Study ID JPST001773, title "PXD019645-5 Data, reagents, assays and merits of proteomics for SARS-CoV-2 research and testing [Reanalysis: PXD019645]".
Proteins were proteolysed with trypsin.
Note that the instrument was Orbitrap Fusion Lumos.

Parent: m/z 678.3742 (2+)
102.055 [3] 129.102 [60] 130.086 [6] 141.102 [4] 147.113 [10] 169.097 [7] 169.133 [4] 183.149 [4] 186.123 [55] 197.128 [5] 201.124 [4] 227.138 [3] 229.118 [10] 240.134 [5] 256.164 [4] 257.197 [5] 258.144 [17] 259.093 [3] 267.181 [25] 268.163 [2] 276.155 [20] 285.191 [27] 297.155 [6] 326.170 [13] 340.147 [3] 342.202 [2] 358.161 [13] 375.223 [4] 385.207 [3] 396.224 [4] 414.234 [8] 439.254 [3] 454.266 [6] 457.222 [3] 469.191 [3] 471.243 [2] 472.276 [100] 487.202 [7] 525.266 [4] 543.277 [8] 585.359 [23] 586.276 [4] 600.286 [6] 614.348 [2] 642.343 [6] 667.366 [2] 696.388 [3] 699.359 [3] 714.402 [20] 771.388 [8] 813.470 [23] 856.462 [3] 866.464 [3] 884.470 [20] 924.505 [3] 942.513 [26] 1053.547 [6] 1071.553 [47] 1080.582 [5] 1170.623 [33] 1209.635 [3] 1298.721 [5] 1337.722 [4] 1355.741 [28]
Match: GKVEEVELPVEK
Conf.: secure, 99%
Formula: C60H102N14O21 | Precursor error: -0.4 ppm | Explained intensity: 93% | Neutral mass: 1354.734 Da | Order taken from the database: none
Fragment matches: 102.055 -> E immonium; 129.102 -> y(1)-H2O; 130.086 -> y(1)-NH3; 147.113 -> y(1); 169.097 -> b(2)-NH3; 169.133 -> internal PV-CO; 186.123 -> b(2); 197.128 -> internal PV; 201.124 -> internal VE-CO; 229.118 -> internal VE; 257.197 -> a(3); 258.144 -> y(2)-H2O; 259.093 -> internal EE; 267.181 -> b(3)-H2O; 268.163 -> b(3)-NH3; 276.155 -> y(2); 285.191 -> b(3); 326.170 -> internal PVE; 340.147 -> internal VEE-H2O; 342.202 -> internal VEL; 358.161 -> internal VEE; 375.223 -> y(3); 396.224 -> b(4)-H2O; 414.234 -> b(4); 439.254 -> internal VELP; 454.266 -> y(4)-H2O; 471.243 -> internal EVEL; 472.276 -> y(4); 487.202 -> internal EEVE; 525.266 -> b(5)-H2O; 543.277 -> b(5); 585.359 -> y(5); 614.348 -> a(6); 642.343 -> b(6); 696.388 -> y(6)-H2O; 714.402 -> y(6); 771.388 -> b(7); 813.470 -> y(7); 866.464 -> b(8)-H2O; 884.470 -> b(8); 924.505 -> y(8)-H2O; 942.513 -> y(8); 1053.547 -> y(9)-H2O; 1071.553 -> y(9); 1080.582 -> b(10); 1170.623 -> y(10); 1209.635 -> b(11); 1298.721 -> y(11); 1355.741 -> precursor